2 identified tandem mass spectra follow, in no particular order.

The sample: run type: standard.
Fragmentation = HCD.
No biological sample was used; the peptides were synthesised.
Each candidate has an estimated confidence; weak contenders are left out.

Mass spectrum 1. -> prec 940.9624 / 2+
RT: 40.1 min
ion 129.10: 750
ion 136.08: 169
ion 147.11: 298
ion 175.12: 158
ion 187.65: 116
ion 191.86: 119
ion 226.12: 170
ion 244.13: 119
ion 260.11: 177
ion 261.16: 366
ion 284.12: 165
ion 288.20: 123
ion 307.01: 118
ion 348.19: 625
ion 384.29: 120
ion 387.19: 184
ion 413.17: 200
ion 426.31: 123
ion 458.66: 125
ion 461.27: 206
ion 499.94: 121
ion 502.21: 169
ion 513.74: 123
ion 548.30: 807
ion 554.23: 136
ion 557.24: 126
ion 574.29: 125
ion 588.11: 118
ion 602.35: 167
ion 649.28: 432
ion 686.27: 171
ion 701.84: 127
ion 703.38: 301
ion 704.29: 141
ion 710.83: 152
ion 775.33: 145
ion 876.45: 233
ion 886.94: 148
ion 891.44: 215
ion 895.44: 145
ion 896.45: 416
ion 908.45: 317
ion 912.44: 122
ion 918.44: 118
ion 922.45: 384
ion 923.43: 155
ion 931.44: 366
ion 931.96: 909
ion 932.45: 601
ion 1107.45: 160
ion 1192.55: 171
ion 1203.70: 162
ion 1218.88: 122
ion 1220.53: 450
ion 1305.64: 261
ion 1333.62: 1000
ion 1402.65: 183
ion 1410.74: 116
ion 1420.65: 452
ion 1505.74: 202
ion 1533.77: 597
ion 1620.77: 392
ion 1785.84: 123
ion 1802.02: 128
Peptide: VC[Carbamidomethyl]TDSDRWSLISLSNK (99%)
Assignments: 147.11: y1; 261.16: y2; 348.19: y3; 461.27: y4; 548.30: y5; 1203.70: y10; 602.35: y10++; 703.38: y12++; 891.44: y15++; 260.11: b2; 1107.45: b9; 554.23: b9++; 1220.53: b10; 1333.62: b11; 1420.65: b12; 710.83: b12++; 1620.77: b14; 129.10: y1-H2O; 244.13: y2-NH3; 1402.65: b12-H2O; 1192.55: a10; 931.96: precursor-H2O++; 932.45: precursor-NH3++

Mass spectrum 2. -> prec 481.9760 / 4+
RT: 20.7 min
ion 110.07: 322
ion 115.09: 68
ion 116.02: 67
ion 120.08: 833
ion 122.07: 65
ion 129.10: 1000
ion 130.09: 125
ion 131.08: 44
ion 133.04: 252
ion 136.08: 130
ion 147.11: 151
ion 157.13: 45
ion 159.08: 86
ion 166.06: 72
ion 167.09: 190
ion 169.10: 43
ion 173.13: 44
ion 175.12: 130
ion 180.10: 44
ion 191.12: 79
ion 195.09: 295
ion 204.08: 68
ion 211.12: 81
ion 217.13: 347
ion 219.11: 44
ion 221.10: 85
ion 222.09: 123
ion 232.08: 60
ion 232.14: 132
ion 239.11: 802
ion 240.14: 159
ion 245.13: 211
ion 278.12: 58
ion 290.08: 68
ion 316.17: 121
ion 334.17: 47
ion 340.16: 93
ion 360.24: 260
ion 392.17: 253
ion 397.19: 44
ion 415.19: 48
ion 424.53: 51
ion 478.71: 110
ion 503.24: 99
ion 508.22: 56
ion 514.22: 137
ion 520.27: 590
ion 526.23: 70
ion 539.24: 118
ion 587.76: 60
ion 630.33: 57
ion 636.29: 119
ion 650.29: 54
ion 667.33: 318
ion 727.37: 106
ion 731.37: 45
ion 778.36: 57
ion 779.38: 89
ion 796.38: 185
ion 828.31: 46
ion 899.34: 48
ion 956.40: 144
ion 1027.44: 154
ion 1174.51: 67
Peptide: THTGEKPFAC[Carbamidomethyl]EFC[Carbamidomethyl]GRK (99%)
Assignments: 147.11: y1; 360.24: y3; 520.27: y4; 667.33: y5; 334.17: y5++; 796.38: y6; 956.40: y7; 478.71: y7++; 1027.44: y8; 514.22: y8++; 1174.51: y9; 587.76: y9++; 636.29: y10++; 424.53: y10+++; 239.11: b2; 340.16: b3; 397.19: b4; 526.23: b5; 129.10: y1-H2O; 130.09: y1-NH3; 503.24: y4-NH3; 778.36: y6-H2O; 221.10: b2-H2O; 508.22: b5-H2O; 211.12: a2; 131.08: int TG-CO; 159.08: int TG; 191.12: int FA-CO; 217.13: int PF-CO; 219.11: int FA; 232.08: int AC[Carbamidomethyl]; 245.13: int PF; 290.08: int C[Carbamidomethyl]E; 316.17: int PFA; 110.07: imm. H; 120.08: imm. F; 133.04: imm. C(cam)